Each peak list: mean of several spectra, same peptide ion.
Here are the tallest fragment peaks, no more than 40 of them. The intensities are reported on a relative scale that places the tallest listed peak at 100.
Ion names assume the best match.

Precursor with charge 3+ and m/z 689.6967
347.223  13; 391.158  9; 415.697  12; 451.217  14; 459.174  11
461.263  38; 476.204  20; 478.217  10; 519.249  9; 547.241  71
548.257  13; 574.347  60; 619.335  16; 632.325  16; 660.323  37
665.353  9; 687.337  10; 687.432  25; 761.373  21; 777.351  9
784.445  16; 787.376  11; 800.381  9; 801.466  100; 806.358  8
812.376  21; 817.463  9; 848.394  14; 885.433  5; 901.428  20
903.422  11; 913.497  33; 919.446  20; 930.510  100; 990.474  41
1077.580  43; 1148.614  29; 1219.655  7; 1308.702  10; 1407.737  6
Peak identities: 347.223 y3+ +VTK, 461.263 y4+ +N, 574.347 y5+ +L, 687.432 y6+ +L, 801.466 y7+ +N, 930.510 y8+ +E, 1077.580 y9+ +F, 1148.614 y10+ +A, 1219.655 y11+ +A, 1407.737 y13+ +TS, 476.204 b4+, 547.241 b5+ +A, 660.323 b6+ +I, 761.373 b7+ +T, 848.394 b8+ +S, 919.446 b9+ +A, 990.474 b10+ +A, 784.445 y7-NH3+, 913.497 y8-NH3+, 459.174 b4-NH3+, 901.428 b9-H2O+, 519.249 a5+, 632.325 a6+, 391.158 int. FEN
Candidates:
* AQFEAITSAAFENLLNVTK: near certain
Molecular formula: C93H147N23O30
Intensity explained: 81%
Organism: Zea mays
Order not shown by the fragments: A1-E4, V17-K19

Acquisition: Material from Zea mays was analysed. Fragmentation was done with CID.